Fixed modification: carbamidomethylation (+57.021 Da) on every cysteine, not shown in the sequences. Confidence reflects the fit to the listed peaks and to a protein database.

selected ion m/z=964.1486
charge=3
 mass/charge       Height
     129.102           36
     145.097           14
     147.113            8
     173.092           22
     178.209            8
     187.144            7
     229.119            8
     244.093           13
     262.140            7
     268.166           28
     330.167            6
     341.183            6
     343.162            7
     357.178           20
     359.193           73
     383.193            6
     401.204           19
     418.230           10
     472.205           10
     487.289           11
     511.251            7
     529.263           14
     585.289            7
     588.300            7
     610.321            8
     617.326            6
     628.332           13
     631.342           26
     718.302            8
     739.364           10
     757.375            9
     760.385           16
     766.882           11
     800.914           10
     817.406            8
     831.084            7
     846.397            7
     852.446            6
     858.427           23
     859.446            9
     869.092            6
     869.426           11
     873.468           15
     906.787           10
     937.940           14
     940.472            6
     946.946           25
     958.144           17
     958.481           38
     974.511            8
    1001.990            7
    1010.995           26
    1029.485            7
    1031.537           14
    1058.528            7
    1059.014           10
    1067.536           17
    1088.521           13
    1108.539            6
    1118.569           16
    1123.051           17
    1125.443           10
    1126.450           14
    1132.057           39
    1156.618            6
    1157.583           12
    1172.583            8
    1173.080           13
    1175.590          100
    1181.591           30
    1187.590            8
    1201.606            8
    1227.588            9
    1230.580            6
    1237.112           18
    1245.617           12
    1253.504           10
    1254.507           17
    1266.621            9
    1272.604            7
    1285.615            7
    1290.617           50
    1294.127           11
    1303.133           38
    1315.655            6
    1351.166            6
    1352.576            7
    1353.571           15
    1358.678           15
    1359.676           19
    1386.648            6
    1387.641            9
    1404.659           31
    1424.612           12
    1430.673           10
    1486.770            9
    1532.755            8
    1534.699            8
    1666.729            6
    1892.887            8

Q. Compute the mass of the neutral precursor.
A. 2889.424 Da, found by subtracting 1.00728 from the m/z and multiplying the difference by 3.

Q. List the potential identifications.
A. ATIDQVELKGTSDKNN[+0.9840]GSGTLEGSKPDK
Chance of being right: 0.99

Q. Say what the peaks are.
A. y1-H2O 129.102, a2 145.097, y1 147.113, b2 173.092, int(ID) 229.119, int(DQ) 244.093, y2 262.140, b3-H2O 268.166, int(TID) 330.167, y3-H2O 341.183, int(DQV) 343.162, int(IDQ) 357.178, y3 359.193, b4-H2O 383.193, b4 401.204, int(DQVE) 472.205, y4 487.289, b5-H2O 511.251, b5 529.263, y12(2+) 588.300, b6-H2O 610.321, b6 628.332, y6 631.342, b7-H2O 739.364, b7 757.375, y7 760.385, y15(2+) 766.882, b15(2+) 800.914, b8-H2O 852.446, b16(2+) 858.427, y25(3+) 869.092, y25(3+) isotope 869.426, y8 873.468, y26(3+) 906.787, y19-H2O(2+) 937.940, y27(3+) 940.472, y19(2+) 946.946, precursor-H2O(3+) 958.144, precursor-NH3(3+) 958.481, y9 974.511, y20-H2O(2+) 1001.990, y20(2+) 1010.995, y10 1031.537, y21-H2O(2+) 1058.528, y21-NH3(2+) 1059.014, y21(2+) 1067.536, y11 1118.569, y22-H2O(2+) 1123.051, y22(2+) 1132.057, b11 1156.618, y12-H2O 1157.583, y23-H2O(2+) 1172.583, y23-NH3(2+) 1173.080, y12 1175.590, y23(2+) 1181.591, y24-NH3(2+) 1237.112, y24(2+) 1245.617, b25(2+) 1266.621, y13-H2O 1272.604, y13 1290.617, y25-H2O(2+) 1294.127, y25(2+) 1303.133, y26-NH3(2+) 1351.166, b13 1358.678, y26(2+) 1359.676, y14-H2O 1386.648, y14-NH3 1387.641, y14 1404.659, b14 1486.770, y15 1532.755, y19 1892.887